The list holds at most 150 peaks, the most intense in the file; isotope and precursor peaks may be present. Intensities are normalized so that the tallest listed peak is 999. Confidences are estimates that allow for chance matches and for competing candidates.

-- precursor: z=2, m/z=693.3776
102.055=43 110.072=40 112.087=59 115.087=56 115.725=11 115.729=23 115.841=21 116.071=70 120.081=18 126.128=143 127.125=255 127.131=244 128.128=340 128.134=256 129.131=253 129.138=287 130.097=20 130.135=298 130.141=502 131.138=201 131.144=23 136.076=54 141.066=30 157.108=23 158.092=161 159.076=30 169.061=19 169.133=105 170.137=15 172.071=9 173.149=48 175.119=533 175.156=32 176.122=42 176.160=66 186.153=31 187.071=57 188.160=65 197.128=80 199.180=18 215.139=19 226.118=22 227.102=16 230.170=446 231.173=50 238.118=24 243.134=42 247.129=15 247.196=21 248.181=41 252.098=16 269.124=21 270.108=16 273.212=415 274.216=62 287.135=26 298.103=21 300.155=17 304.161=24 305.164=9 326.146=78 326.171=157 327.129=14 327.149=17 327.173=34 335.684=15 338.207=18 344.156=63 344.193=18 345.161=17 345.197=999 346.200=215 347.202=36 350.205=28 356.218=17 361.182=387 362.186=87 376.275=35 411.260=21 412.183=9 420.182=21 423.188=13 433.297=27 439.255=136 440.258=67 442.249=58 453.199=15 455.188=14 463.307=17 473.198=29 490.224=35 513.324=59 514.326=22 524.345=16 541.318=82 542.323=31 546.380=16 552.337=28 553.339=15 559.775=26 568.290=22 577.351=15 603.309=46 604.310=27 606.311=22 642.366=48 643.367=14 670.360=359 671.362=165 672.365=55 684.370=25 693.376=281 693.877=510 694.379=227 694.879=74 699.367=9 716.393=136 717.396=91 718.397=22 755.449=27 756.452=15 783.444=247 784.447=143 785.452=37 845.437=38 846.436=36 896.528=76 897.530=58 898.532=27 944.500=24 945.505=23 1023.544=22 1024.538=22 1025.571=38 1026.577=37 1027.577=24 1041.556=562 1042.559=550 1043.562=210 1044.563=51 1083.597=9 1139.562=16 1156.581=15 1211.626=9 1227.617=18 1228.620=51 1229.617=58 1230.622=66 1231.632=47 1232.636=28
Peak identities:
| m/z | ion |
|---|---|
| 175.119 | y1 +R |
| 304.161 | y2 +E |
| 361.182 | y3 +G |
| 490.224 | y4 +E |
| 603.309 | y5 +I |
| 716.393 | y6 +L |
| 845.437 | y7 +E |
| 944.500 | y8 +V |
| 1041.556 | y9 +P |
| 345.197 | b1 +[+229.1629]-D |
| 442.249 | b2 +P |
| 541.318 | b3 +V |
| 670.360 | b4 +E |
| 783.444 | b5 +L |
| 896.528 | b6 +I |
| 1025.571 | b7 +E |
| 1211.626 | b9 +GE |
| 157.108 | y1-H2O |
| 158.092 | y1-NH3 |
| 287.135 | y2-NH3 |
| 344.156 | y3-NH3 |
| 473.198 | y4-NH3 |
| 699.367 | y6-NH3 |
| 1023.544 | y9-H2O |
| 513.324 | a3 |
| 642.366 | a4 |
| 755.449 | a5 |
| 684.370 | precursor-H2O++ |
| 693.376 | precursor++ |
| 159.076 | int. EG-CO |
| 169.061 | int. EG-H2O |
| 169.133 | int. PV-CO |
| 187.071 | int. EG |
| 197.128 | int. PV |
| 215.139 | int. EL-CO |
| 243.134 | int. EL |
| 300.155 | int. IEG |
| 326.171 | int. PVE |
| 338.207 | int. ELI-H2O |
| 356.218 | int. ELI |
| 439.255 | int. PVEL |
| 552.337 | int. PVELI |
| 102.055 | imm E |
| 112.087 | imm R-NH3 |
| 230.170 | tag ion |
| 126.128 | reporter ion |
| 127.125 | reporter ion |
| 127.131 | reporter ion |
| 128.128 | reporter ion |
| 128.134 | reporter ion |
| 129.131 | reporter ion |
| 129.138 | reporter ion |
| 130.135 | reporter ion |
| 130.141 | reporter ion |
| 131.138 | reporter ion |
| 131.144 | reporter ion |
| 170.137 | int. PV-CO M+1 |
| 176.122 | y1 M+1 |
| 231.173 | tag ion M+1 |
| 305.164 | y2 M+1 |
| 327.173 | int. PVE M+1 |
| 345.161 | y3-NH3 M+1 |
| 346.200 | b1 M+1 |
| 347.202 | b1 M+2 |
| 362.186 | y3 M+1 |
| 440.258 | int. PVEL M+1 |
| 514.326 | a3 M+1 |
| 542.323 | b3 M+1 |
| 553.339 | int. PVELI M+1 |
| 604.310 | y5 M+1 |
| 643.367 | a4 M+1 |
| 671.362 | b4 M+1 |
| 672.365 | b4 M+2 |
| 717.396 | y6 M+1 |
| 718.397 | y6 M+2 |
| 756.452 | a5 M+1 |
| 784.447 | b5 M+1 |
| 785.452 | b5 M+2 |
| 846.436 | y7 M+1 |
| 897.530 | b6 M+1 |
| 898.532 | b6 M+2 |
| 945.505 | y8 M+1 |
| 1026.577 | b7 M+1 |
| 1027.577 | b7 M+2 |
| 1042.559 | y9 M+1 |
| 1043.562 | y9 M+2 |
| 1044.563 | y9 M+3 |
Match: [+229.1629]-DPVELIEGER, 99%
PTMs: a TMT 6/10/11-plex tag on the N-terminus
Formula: C57[13C]4H101N14[15N]O21
Monoisotopic mass: 1384.7401 Da
Error: +0.4 ppm
Protein: Calsequestrin-1 (Casq1, O09165)
Organism: Mus musculus
Precursor neutral mass: 1384.741 Da
Termini: one end was not made by the enzyme

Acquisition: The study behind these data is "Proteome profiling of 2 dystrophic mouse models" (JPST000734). Source species: Mus musculus. Experimental condition: strain: C57BL/6 background; material: tibialis anterior muscle; health: mixed: healthy and Duchenne muscular dystrophy models; time: 16 weeks of age; multiplexed genotypes: wild type, mdx, mdx52 (3 mice each); fraction: IEF fraction 12. Digestion enzyme: trypsin. Recorded with HCD fragmentation (instrument: Q Exactive).